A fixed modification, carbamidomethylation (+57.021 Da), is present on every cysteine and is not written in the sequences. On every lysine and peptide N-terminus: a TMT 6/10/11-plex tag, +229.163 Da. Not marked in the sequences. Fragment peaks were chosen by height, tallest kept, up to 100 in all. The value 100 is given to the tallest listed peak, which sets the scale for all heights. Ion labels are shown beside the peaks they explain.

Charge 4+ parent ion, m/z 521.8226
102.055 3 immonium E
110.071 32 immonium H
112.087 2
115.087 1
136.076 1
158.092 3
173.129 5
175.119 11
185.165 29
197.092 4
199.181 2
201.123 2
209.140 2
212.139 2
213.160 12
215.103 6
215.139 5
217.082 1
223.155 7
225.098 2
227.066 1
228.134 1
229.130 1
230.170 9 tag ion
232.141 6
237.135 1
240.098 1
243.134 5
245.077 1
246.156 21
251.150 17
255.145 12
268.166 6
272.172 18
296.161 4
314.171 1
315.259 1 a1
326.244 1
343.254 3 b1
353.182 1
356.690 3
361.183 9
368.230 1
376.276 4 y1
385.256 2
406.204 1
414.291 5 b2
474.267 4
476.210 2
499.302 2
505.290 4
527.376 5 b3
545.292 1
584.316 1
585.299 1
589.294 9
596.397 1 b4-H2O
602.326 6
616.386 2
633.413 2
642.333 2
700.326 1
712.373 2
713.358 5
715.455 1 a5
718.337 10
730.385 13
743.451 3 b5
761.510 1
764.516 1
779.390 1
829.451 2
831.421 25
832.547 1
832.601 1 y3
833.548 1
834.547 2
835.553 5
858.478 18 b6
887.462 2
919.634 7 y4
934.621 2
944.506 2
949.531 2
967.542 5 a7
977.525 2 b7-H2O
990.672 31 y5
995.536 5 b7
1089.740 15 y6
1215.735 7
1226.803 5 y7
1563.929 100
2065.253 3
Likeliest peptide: LAISEDHVASVKK
Certainty: 99%
Elemental formula: C85[13C]12H165N20[15N]3O26
Calculated mass: 2083.2610 Da
Matched intensity: 26%
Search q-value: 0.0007
Protein match: Echinoderm microtubule-associated protein-like 4 (EML4, Q9HC35)
Organism: Homo sapiens
Order not shown by the fragments: S4-E5, V11-K12

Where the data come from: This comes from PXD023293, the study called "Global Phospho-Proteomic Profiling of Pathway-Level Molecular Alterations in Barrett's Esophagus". This sample is of Homo sapiens origin. Recorded for this sample: material: esophageal biopsy; multiplexed: Barrett's esophagus, paired adjacent normal and non-Barrett's control biopsies. For digestion, trypsin was used. Mass spectrometer: Q Exactive HF-X. Fragment m/z values are singly charged equivalents where a charge could be assigned, and as recorded otherwise.